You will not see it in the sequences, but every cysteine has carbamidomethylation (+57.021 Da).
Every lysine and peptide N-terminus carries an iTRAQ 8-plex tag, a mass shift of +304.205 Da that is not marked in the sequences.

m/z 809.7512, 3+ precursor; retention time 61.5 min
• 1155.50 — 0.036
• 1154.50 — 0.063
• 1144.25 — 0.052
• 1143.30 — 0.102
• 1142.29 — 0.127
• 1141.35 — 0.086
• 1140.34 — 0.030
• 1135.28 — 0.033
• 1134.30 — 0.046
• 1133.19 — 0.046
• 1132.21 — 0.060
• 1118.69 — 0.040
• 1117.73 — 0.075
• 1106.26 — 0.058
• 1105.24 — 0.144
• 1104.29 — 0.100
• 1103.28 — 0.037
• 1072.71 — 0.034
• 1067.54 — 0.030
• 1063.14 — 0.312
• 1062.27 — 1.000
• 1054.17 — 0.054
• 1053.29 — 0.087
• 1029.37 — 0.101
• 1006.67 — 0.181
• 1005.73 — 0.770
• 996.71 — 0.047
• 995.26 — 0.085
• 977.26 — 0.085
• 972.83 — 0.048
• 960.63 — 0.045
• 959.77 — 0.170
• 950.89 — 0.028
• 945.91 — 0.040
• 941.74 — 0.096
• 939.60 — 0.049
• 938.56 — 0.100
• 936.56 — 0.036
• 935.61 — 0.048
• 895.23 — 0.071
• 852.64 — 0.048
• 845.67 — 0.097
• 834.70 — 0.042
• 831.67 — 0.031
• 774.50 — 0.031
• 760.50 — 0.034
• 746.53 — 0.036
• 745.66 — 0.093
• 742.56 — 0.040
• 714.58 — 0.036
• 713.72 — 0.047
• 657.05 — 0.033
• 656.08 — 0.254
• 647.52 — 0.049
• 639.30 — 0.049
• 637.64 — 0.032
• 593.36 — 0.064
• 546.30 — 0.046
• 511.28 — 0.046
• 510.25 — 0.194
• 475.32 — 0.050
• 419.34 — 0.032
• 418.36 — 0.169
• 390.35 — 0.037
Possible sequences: {"LGATLANGDRSEEAVEAYTR": "99%"}
Elemental formula: C95[13C]7H167N30[15N]O37
Bonds covered: 14 of 19
Protein: PEX5-related protein (Pex5l, Q925N3)
Protein positions: 490-509
Residues whose order the peaks leave open: N7-D9, E13-A14, Y18-R20
Assignments:
y4: 510.25
y5: 639.30
y8: 938.56
y9: 1067.54
y10: 1154.50
y11 2+: 656.08
y17 2+: 941.74
y18 2+: 977.26
y19 2+: 1005.73
b1: 418.36
b2: 475.32
b3: 546.30
b4: 647.52
b5: 760.50
b6: 831.67
b9: 1117.73
b10 2+: 637.64
b12 2+: 745.66
b14 2+: 845.67
b15 2+: 895.23
b16 2+: 959.77
b17 2+: 995.26
a1: 390.35
b1 isotope: 419.34
y4 isotope: 511.28
y8 isotope: 939.60
b9 isotope: 1118.69
y10 isotope: 1155.50

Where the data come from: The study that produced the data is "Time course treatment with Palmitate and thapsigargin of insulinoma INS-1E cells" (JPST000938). Sample organism: Rattus rattus. Sample details: material: INS-1E insulinoma cells; strain: INS-1E. The protease here was trypsin. Setup: LTQ Orbitrap Velos, CID. Fragment tolerance: 0.5 m/z.